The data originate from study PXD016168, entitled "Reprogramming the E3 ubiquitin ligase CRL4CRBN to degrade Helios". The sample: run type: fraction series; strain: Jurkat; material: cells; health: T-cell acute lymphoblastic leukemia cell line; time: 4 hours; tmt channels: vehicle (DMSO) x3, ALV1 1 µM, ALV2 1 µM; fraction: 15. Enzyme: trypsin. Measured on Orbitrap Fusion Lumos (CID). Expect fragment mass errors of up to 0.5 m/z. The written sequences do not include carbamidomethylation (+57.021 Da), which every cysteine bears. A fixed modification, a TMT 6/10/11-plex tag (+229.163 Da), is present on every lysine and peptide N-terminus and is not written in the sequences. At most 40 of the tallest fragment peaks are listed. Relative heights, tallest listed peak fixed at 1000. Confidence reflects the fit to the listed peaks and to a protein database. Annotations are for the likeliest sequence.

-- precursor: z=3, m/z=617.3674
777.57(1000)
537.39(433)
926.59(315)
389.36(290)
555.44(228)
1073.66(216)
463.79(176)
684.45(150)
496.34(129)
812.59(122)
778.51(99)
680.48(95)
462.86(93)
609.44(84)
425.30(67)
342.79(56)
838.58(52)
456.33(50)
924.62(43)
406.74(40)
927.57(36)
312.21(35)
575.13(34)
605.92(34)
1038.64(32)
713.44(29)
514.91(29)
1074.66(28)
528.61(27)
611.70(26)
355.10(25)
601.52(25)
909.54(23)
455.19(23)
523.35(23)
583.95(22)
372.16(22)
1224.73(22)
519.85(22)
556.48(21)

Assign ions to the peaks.
312.21 -> y2 | 425.30 -> y3 | 496.34 -> y4 | 609.44 -> y5 | 680.48 -> y6 | 777.57 -> y7 | 389.36 -> y7²⁺ | 924.62 -> y8 | 462.86 -> y8²⁺ | 1038.64 -> y9 | 519.85 -> y9²⁺ | 583.95 -> y10²⁺ | 456.33 -> b2 | 555.44 -> b3 | 684.45 -> b4 | 812.59 -> b5 | 926.59 -> b6 | 463.79 -> b6²⁺ | 1073.66 -> b7 | 537.39 -> b7²⁺ | 713.44 -> b11²⁺ | 838.58 -> b13²⁺ | 909.54 -> b6-NH3 | 1224.73 -> b9-NH3 | 556.48 -> b3 isotope | 778.51 -> y7 isotope | 927.57 -> b6 isotope | 1074.66 -> b7 isotope

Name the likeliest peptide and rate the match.
LLVEQNFPAIAIHR (99%)

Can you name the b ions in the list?
b2, b3, b4, b5, b6, b7, b11 and b13.

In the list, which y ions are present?
y2, y3, y4, y5, y6, y7, y8, y9 and y10.